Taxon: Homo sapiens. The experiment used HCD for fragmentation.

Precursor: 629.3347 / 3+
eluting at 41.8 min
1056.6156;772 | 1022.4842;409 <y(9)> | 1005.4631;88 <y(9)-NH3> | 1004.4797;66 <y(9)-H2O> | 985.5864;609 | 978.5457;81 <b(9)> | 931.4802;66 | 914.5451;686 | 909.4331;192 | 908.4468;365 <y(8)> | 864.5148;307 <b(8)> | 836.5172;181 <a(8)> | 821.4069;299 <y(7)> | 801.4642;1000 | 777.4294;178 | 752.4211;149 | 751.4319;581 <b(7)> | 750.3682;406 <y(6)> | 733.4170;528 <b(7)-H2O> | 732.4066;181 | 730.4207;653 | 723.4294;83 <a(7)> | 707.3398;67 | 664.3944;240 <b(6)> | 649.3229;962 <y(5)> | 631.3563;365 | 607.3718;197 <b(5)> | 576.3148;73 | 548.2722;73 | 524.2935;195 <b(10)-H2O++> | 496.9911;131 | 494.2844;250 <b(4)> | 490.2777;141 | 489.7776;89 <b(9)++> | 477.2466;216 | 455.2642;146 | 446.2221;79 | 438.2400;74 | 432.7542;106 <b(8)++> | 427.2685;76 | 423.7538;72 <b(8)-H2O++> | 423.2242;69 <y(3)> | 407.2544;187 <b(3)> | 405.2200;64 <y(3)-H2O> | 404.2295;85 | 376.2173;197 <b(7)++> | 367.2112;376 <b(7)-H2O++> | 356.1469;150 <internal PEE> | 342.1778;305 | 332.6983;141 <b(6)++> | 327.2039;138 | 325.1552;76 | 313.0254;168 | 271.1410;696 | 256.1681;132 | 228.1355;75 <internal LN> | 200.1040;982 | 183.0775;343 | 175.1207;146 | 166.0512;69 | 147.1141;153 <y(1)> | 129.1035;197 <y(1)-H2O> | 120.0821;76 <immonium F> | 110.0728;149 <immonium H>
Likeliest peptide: RHLSIGSLNSATPEEFK, 99%
Chemical formula: C82H132N24O27
Precursor error: +6.8 ppm
Observed mass: 1884.982 Da